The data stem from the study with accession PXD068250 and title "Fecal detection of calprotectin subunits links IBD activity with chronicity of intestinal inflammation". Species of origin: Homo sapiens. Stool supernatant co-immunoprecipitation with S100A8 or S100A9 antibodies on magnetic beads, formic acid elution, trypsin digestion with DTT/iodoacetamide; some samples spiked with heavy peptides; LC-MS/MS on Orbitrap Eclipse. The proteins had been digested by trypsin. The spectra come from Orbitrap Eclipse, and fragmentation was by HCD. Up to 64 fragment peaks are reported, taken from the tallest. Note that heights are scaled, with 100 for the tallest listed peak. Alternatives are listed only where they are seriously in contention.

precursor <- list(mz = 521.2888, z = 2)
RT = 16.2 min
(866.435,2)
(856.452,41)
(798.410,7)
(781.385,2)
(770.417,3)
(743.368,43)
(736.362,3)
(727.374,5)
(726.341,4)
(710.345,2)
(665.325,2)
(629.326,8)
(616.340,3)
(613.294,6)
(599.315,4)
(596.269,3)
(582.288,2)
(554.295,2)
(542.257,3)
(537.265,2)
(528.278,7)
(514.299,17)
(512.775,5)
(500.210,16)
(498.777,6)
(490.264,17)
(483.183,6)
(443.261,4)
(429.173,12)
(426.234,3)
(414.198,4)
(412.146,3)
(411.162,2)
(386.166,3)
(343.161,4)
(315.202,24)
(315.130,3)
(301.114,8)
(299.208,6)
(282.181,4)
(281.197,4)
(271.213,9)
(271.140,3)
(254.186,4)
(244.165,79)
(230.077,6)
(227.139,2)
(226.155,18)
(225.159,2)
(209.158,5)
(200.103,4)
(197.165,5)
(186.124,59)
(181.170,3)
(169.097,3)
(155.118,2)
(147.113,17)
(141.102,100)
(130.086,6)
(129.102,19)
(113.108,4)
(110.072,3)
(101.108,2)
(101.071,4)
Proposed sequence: [Carbamidomethyl]-KLNDAQAPK
P(correct): 0.80
Could also be: K[Carbamidomethyl]LNDAQAPK (confidence 0.10)
The doubt is over which residue is modified.
Labelled peaks, taking the likeliest candidate:
Q immonium 101.071
K immonium 101.108
y(1)-18 129.102
y(1)-17 130.086
AP-28 internal 141.102
y(1) 147.113
AP internal 169.097
b(1) 186.124
AQ internal 200.103
y(2)-18 226.155
y(2)-17 227.139
ND internal 230.077
y(2) 244.165
AQA internal 271.140
a(2) 271.213
b(2)-18 281.197
b(2)-17 282.181
b(2) 299.208
NDA internal 301.114
DAQ internal 315.130
y(3) 315.202
LND internal 343.161
DAQA internal 386.166
LNDA internal 414.198
y(4)-17 426.234
NDAQ internal 429.173
y(4) 443.261
parent-17^2+ 512.775
y(5) 514.299
b(4) 528.278
b(5)-17 582.288
b(5) 599.315
y(6) 629.326
b(6)-17 710.345
y(7)-17 726.341
b(6) 727.374
y(7) 743.368
a(7) 770.417
b(7)-17 781.385
b(7) 798.410
y(8) 856.452